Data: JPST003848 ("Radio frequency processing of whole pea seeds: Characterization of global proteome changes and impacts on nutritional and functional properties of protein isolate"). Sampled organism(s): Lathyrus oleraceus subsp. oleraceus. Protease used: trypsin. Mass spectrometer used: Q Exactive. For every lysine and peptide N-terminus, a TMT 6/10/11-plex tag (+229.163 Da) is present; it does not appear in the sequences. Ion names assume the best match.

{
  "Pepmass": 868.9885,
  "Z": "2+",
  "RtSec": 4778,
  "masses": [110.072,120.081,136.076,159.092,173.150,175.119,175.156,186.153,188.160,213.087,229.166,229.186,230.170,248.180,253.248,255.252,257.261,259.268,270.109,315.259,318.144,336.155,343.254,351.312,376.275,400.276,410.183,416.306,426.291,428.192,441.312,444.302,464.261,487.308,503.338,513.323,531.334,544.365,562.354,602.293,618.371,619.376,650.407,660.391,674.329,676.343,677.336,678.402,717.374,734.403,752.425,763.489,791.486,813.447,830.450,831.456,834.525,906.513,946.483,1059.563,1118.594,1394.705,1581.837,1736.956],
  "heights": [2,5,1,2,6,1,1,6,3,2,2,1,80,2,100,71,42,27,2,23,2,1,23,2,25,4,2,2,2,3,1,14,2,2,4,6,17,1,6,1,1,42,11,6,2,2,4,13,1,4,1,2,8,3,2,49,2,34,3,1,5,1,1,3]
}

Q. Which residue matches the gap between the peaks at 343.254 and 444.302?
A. For a gap of 101.048, the match is threonine (T), with residue mass 101.048.

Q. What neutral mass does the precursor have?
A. Subtract 1.00728 from the m/z and multiply the result by 2: 1735.962 Da.

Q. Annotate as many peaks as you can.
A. 376.28 is y1; 562.35 is y2; 619.38 is y3; 734.40 is y4; 831.46 is y5; 946.48 is y6; 1059.56 is y7; 1394.71 is y10; 343.25 is b1; 444.30 is b2; 531.33 is b3; 678.40 is b4; 791.49 is b5; 906.51 is b6; 1118.59 is b8; 717.37 is y4-NH3; 813.45 is y5-H2O; 426.29 is b2-H2O; 513.32 is b3-H2O; 660.39 is b4-H2O; 315.26 is a1; 416.31 is a2; 503.34 is a3; 650.41 is a4; 763.49 is a5; 1736.96 is precursor; 213.09 is internal-DP; 270.11 is internal-PDG; 318.14 is internal-TSF-H2O; 336.16 is internal-TSF; 120.08 is imm(F); 159.09 is imm(W); 230.17 is tag ion

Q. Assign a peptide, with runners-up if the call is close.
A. ITSFLDPDGWK (0.99)

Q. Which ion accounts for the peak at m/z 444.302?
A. The ion observed at m/z 444.302 is b2. It represents the first 2 residues (IT), charge 1+.

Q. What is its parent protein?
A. Lactoylglutathione lyase (KIW84_014887, A0A9D5BP06, Pisum sativum), residues 261 to 271 (other genes whose proteins hold it: 1).

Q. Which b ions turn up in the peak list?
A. b1, b2, b3, b4, b5, b6 and b8.